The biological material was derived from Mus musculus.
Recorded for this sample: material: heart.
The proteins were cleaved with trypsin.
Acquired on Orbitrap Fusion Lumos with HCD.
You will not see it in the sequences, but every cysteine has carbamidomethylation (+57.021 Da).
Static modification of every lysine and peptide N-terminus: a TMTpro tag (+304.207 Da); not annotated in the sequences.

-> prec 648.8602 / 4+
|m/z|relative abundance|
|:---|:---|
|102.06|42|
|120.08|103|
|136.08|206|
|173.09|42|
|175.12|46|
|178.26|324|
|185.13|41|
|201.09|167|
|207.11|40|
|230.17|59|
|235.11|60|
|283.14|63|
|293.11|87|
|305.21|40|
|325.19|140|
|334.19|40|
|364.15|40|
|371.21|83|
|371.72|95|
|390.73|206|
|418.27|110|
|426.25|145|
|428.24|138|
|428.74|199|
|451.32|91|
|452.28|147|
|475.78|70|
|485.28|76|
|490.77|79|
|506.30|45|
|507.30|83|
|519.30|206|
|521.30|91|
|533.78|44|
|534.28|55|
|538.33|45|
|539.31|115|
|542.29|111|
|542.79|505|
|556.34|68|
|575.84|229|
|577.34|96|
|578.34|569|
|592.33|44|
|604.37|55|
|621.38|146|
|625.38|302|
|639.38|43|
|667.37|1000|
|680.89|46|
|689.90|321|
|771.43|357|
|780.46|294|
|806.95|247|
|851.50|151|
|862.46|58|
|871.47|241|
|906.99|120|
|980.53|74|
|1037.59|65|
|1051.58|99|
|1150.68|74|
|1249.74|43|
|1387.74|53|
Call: FSQLAEAYEVLSDEVKR
Est. probability: 99%
Modifications: only the fixed ones
Backbone bonds with an ion: 14 of 16
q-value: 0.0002
Source protein: DnaJ homolog subfamily A member 3, mitochondrial (Dnaja3, Q99M87)
Species: Mus musculus
Stretches of unproven order: E14-K16
Identified fragments: 102.06 Imm-E; 120.08 Imm-F; 136.08 Imm-Y; 173.09 int. AE-CO; 175.12 y1; 185.13 int. LA; 201.09 int. AE; 207.11 int. AY-CO; 235.11 int. AY; 293.11 int. YE; 305.21 whole tag; 364.15 int. EAY; 418.27 y4²⁺; 452.28 b1; 475.78 y5²⁺; 519.30 y6²⁺; 521.30 b2-H2O; 539.31 b2; 575.84 y7²⁺; 625.38 y8²⁺; 639.38 a3; 667.37 b3; 680.89 y9-H2O²⁺; 689.90 y9²⁺; 771.43 y10²⁺; 780.46 b4; 806.95 y11²⁺; 851.50 b5; 862.46 y12-H2O²⁺; 871.47 y12²⁺; 906.99 y13²⁺; 980.53 b6; 1037.59 y6; 1051.58 b7; 1150.68 y7; 1249.74 y8